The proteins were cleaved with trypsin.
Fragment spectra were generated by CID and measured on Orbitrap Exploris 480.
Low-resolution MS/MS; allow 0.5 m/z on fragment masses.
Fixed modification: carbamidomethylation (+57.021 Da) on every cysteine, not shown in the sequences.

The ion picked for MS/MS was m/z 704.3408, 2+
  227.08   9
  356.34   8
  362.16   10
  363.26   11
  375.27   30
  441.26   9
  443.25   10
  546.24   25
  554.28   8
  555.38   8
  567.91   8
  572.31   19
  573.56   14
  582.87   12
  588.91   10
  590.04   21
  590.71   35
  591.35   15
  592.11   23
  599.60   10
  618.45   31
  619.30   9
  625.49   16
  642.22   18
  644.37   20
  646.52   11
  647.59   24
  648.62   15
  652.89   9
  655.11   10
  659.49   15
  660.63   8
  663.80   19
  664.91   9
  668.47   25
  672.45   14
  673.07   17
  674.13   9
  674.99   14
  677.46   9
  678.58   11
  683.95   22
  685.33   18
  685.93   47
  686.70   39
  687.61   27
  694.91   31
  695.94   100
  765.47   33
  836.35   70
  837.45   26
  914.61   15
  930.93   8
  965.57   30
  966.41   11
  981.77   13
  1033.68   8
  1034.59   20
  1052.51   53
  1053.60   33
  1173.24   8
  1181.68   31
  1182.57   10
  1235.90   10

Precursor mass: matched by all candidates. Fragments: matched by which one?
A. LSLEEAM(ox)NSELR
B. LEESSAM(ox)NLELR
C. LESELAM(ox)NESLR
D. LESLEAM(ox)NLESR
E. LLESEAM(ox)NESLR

Choose E, LLESEAM(ox)NESLR. Ion types: b and y; matched: 7 for A, 4 for B, 8 for C, 8 for D and 14 for E.

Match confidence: firm
Fragment ions: y3 +SLR 375.27, y5 +NE 618.45, y6 +M(ox) 765.47, y7 +A 836.35, y8 +E 965.57, y9 +S 1052.51, y10 +E 1181.68, y10^2+ 591.35, b2 +LL 227.08, b3 +E 356.34, b4 +S 443.25, b5 +E 572.31, b9 1033.68, y9-H2O 1034.59, b5-H2O 554.28, b5-NH3 555.38, b6-H2O 625.49, precursor-H2O^2+ 694.91, y5 M+1 619.30, y7 M+1 837.45, y8 M+1 966.41, y9 M+1 1053.60, y10 M+1 1182.57